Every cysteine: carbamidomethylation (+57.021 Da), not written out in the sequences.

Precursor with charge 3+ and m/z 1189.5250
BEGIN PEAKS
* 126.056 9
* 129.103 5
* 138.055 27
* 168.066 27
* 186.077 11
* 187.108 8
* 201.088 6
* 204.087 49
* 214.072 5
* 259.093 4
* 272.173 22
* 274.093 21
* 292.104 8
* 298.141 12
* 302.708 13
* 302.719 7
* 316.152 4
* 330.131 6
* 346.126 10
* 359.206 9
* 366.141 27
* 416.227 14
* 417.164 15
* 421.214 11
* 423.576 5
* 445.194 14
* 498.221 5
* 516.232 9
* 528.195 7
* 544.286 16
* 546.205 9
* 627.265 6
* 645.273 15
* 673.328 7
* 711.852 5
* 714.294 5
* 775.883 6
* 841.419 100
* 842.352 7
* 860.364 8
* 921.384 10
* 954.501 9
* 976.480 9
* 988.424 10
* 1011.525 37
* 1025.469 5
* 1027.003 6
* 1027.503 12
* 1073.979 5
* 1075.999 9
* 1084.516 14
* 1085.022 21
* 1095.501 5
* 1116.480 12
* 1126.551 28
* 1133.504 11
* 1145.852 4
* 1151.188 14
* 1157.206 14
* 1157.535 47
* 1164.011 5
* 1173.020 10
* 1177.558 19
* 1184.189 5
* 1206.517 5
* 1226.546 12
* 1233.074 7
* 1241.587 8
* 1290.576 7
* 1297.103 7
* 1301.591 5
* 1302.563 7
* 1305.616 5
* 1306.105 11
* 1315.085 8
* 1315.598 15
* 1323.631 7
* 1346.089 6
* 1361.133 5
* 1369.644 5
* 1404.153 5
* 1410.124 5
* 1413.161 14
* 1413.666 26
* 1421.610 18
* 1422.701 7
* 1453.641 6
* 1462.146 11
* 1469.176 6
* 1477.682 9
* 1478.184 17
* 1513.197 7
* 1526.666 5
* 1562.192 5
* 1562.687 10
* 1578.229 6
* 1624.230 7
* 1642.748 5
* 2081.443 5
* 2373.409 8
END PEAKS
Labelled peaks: y2 = 272.173; y3 = 359.206; y4 = 416.227; y5 = 544.286; y6 = 673.328; y8 = 841.419; y8^2 = 421.214; y9 = 954.501; y10 = 1011.525; b2 = 187.108; b3 = 316.152; b4 = 445.194; b5 = 516.232; b6 = 645.273; b8 = 860.364; b9 = 988.424; b10 = 1116.480; b11 = 1302.563; b19^2 = 1073.979; b3-H2O = 298.141; b5-H2O = 498.221; b6-H2O = 627.265; b7-H2O = 714.294; b8-H2O = 842.352; internal EEA = 330.131; internal SEE = 346.126; internal SEEA = 417.164
Leading candidate: VSEEAESQQQWDTSKGEQVS(+79.97)QNGLPAEQGSPR
Estimated probability: 0.40
Competing matches: VSEEAESQQQWDTS(+79.97)KGEQVSQNGLPAEQGSPR (0.35); VSEEAESQQQWDT(+79.97)SKGEQVSQNGLPAEQGSPR (0.10)
Protein: Spectrin beta chain, non-erythrocytic 1 (SPTBN1, Q01082); Position in protein: 2109-2140; Organism: Homo sapiens; Precursor neutral mass: 3565.553 Da

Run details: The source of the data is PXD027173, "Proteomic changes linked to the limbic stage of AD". Sampled organism(s): Homo sapiens. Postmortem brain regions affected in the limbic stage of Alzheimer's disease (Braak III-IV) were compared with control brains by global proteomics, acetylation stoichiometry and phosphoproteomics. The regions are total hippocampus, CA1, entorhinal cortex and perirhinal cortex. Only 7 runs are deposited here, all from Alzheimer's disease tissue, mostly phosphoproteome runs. Sample conditions: material: brain tissue, perirhinal cortex; clinical group: Alzheimer's disease (Braak stage III-IV); extract: Fe(III)-IMAC phosphopeptide enrichment. Proteins were cut into peptides with trypsin. MS instrument: Q Exactive HF | fragmentation: HCD.